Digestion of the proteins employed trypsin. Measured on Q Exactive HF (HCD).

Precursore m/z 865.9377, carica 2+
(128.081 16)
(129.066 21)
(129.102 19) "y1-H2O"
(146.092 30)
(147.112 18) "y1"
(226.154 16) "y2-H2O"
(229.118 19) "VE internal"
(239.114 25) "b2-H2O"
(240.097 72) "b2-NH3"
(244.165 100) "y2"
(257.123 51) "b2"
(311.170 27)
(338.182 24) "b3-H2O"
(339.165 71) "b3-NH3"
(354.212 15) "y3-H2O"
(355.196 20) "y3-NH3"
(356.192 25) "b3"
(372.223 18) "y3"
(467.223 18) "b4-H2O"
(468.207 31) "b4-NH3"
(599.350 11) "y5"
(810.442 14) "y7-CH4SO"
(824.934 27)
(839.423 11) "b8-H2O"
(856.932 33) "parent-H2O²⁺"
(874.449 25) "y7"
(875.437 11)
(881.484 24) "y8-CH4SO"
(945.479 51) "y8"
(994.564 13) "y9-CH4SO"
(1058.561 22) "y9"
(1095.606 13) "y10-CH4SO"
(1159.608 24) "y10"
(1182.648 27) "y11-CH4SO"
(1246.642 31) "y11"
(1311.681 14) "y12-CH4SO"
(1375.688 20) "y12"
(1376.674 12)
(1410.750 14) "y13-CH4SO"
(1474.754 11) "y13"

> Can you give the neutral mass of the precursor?
First m/z − 1.00728, then × 2: 1729.861 Da.

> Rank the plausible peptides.
QQVESTLAM[Oxidation]QNLQPK
Est. probability: 99%
Other candidates: none found